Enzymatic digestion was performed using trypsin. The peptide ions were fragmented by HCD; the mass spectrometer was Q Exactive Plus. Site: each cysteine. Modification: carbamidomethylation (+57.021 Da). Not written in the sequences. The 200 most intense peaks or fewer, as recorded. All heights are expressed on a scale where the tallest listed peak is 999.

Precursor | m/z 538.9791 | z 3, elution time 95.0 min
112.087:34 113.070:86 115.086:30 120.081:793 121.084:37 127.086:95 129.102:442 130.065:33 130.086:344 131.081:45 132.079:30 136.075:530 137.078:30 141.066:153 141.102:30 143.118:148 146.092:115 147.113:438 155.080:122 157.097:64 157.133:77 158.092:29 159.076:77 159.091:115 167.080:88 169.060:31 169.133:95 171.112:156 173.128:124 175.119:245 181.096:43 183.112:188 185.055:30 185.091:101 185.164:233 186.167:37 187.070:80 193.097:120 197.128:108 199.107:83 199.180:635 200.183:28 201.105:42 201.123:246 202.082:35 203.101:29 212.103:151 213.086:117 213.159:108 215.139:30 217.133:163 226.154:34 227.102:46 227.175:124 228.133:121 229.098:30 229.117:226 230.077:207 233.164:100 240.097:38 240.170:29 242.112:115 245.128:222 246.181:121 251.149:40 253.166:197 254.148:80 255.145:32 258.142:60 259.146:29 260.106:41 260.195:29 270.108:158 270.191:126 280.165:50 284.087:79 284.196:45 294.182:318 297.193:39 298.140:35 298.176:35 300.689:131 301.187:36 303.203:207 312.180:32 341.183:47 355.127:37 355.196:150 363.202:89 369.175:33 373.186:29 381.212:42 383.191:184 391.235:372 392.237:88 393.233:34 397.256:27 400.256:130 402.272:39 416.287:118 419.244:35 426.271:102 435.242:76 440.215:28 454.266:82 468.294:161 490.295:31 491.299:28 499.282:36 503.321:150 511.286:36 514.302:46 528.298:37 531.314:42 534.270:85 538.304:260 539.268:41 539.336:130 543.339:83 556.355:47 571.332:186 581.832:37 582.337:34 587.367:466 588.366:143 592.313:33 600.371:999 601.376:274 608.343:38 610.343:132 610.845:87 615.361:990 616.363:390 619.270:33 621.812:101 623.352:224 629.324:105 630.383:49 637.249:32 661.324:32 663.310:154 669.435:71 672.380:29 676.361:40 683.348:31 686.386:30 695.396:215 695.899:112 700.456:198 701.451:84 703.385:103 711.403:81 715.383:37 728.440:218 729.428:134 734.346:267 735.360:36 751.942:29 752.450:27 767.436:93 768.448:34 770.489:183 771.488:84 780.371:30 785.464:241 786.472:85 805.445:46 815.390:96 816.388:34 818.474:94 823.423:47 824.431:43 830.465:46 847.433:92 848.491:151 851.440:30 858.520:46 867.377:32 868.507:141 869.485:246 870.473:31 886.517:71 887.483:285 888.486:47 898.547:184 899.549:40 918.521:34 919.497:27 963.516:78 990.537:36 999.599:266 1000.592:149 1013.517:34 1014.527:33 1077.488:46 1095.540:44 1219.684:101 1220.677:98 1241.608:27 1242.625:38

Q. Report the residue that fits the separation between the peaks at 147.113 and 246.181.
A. Gap 99.068: valine (V), residue mass 99.068.

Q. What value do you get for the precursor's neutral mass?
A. A neutral mass of 1613.915 Da follows from (m/z − 1.00728) × 3.

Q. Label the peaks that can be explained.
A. 147.113 -> y1, 246.181 -> y2, 303.203 -> y3, 416.287 -> y4, 503.321 -> y5, 600.371 -> y6, 300.689 -> y6++, 830.465 -> y8, 887.483 -> y9, 270.191 -> b2, 468.294 -> b4, 615.361 -> b5, 728.440 -> b6, 785.464 -> b7, 393.233 -> b7++, 886.517 -> b8, 129.102 -> y1-H2O, 130.086 -> y1-NH3, 711.403 -> y7-H2O, 253.166 -> b2-NH3, 127.086 -> b2-NH3++, 175.119 -> b3-H2O++, 868.507 -> b8-H2O, 869.485 -> b8-NH3, 435.242 -> b8-NH3++, 499.282 -> b9-H2O++, 587.367 -> a5, 858.520 -> a8, 280.165 -> int PSL-H2O, 298.176 -> int PSL, 355.196 -> int PSLG, 454.266 -> int PSLGV, 112.087 -> immonium R-NH3, 120.081 -> immonium F, 121.084 -> immonium F 13C, 588.366 -> a5 13C, 601.376 -> y6 13C, 616.363 -> b5 13C, 786.472 -> b7 13C, 888.486 -> y9 13C

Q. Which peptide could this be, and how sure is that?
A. IRPTFIGTEPSLGVK - 0.99

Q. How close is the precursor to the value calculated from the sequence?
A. Calculation gives m/z 538.9786, hence an error of +0.9 ppm.